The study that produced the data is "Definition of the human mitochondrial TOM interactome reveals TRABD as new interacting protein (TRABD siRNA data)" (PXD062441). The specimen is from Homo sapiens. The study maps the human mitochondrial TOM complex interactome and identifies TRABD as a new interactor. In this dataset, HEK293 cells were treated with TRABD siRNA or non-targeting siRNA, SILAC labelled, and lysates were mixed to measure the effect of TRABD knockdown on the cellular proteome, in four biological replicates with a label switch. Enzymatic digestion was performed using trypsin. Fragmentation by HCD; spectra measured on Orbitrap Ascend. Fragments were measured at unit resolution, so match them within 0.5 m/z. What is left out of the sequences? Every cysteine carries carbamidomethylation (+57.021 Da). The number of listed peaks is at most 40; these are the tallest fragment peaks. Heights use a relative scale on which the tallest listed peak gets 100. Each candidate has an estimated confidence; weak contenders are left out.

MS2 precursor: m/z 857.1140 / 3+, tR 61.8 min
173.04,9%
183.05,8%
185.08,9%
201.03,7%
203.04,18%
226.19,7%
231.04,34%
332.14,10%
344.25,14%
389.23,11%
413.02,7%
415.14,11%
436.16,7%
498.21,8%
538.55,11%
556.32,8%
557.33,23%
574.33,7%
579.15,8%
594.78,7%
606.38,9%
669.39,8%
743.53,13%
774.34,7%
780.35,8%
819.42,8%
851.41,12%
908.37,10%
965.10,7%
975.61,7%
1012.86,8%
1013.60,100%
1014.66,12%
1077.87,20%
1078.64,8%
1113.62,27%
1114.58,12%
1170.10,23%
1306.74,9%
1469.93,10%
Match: TELAEPIAIR(+10)PTSETVMYPAYAK(+8)
Probability: 0.90
Calculated mass: 2568.3264 Da
Bonds covered: 10 of 22
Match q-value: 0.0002
Source protein: Bifunctional glutamate/proline--tRNA ligase (EPRS1, P07814)
Position in protein: 1110-1132
Stretches of unproven order: T1-E2, A8-V16, M17-Y18, P19-A20, A22-K23
Ion assignments: y_18^2 (1013.60) | b_2 (231.04) | y_20^2 (1113.62) | y_5 (557.33) | y_21^2 (1170.10) | y_19^2 (1077.87) | a_2 (203.04) | b_3 (344.25) | y_7 (851.41) | b_4 (415.14) | y_3 (389.23) | y_16^2 (908.37) | y_16^3 (606.38) | y_21^3 (780.35) | y_2 (226.19) | y_17^2 (965.10)